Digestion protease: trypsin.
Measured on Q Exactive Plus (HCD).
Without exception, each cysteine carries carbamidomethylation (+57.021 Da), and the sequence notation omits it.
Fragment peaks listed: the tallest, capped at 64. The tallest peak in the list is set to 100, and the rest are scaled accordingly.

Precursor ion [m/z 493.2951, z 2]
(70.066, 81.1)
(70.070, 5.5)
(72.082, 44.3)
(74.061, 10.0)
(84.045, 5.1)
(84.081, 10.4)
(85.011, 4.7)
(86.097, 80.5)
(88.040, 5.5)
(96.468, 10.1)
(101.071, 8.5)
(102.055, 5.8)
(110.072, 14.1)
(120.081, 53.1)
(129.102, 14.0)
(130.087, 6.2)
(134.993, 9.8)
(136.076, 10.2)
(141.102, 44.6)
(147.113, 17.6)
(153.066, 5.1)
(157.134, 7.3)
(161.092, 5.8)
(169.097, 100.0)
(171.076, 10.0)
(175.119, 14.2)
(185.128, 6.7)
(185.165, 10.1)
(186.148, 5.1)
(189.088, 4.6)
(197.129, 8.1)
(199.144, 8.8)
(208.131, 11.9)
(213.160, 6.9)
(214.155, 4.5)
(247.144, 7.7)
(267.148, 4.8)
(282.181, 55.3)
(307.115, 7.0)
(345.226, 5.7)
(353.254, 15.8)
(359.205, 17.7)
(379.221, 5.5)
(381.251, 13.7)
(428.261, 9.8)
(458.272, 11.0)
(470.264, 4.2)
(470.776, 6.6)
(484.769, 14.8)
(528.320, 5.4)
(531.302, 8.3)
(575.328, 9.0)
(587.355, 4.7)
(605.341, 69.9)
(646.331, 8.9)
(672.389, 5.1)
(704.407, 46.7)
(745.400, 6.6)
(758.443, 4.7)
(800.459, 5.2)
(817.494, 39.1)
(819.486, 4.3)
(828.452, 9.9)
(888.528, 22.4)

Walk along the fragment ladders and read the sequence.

The precursor ion at m/z 493.2951 carries charge 2+, so its neutral mass is 984.576 Da.

Reading the y ions from the C-terminus, with water plus a proton (19.018) as the start:
y1 175.119: +156.101 = R
y3 359.205: +184.086 = possibly P + S
y4 458.272: +99.067 = V
y5 605.341: +147.069 = F
y6 704.407: +99.066 = V
y7 817.494: +113.087 = L/I
y8 888.528: +71.034 = A
Last y ion to whole peptide (MH+): 97.05 = P

Here is the b series, read from the N-terminus and starting from a proton (1.007):
b2 169.097: +168.090 = possibly A + P
b3 282.181: +113.084 = L/I
b4 381.251: +99.070 = V
b5 528.320: +147.069 = F

Putting the steps together: PALVFV(184.086 Da)R. This is not a full sequence. Mass does not tell L from I, so L stands for either.

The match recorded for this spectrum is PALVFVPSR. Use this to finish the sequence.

- PS: calculated 184.085, observed 184.086
Its calculated mass is 984.576 Da, and the precursor gives 984.576.

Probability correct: 0.99
Ions assigned:
ion	m/z
y_1	175.119
y_3	359.205
y_4	458.272
y_5	605.341
y_6	704.407
y_7	817.494
y_8	888.528
b_2	169.097
b_3	282.181
b_4	381.251
b_5	528.320
y_7-17	800.459
a_2	141.102
a_4	353.254
int. AL-28	157.134
int. AL	185.128
int. LV-28	185.165
int. VP	197.129
int. LV	213.160
int. VF	247.144
P immonium	70.066
V immonium	72.082
L/I immonium	86.097
F immonium	120.081